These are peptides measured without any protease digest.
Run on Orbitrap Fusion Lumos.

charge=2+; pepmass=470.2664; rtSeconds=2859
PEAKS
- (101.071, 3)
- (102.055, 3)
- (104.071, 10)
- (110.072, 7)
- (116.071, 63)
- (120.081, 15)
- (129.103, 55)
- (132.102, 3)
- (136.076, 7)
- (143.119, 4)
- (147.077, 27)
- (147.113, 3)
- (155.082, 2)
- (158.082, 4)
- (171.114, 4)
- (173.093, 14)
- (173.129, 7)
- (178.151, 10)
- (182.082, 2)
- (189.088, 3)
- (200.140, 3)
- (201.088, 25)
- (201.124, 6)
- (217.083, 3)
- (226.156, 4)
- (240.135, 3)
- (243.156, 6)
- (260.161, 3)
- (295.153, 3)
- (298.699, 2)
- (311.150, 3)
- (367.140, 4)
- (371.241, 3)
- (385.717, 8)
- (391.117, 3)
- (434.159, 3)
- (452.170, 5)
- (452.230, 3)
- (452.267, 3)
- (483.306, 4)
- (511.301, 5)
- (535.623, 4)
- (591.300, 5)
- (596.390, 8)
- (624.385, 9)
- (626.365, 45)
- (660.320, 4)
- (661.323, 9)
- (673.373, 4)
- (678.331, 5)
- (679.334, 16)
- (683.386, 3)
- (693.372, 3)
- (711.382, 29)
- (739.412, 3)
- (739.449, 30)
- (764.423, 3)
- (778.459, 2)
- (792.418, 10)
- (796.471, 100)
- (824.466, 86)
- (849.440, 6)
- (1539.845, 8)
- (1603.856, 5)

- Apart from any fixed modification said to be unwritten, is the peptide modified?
  No, none.

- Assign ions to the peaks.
  y1 +P at 116.071; y6 at 626.365; y7 +L at 739.449; b2 +AE at 201.088; b7 at 711.382; b8 +I at 824.466; y5-H2O at 511.301; b7-H2O at 693.372; a2 at 173.093; a7 at 683.386; a8 at 796.471; internal SI-CO at 173.129; internal SI at 201.124; Imm-E at 102.055

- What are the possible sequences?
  {"AELPRGSIP": "high, 95%"}

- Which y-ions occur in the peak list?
  y1, y6 and y7.

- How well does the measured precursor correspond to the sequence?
  The calculated m/z is 470.2665, so the error is -0.3 ppm.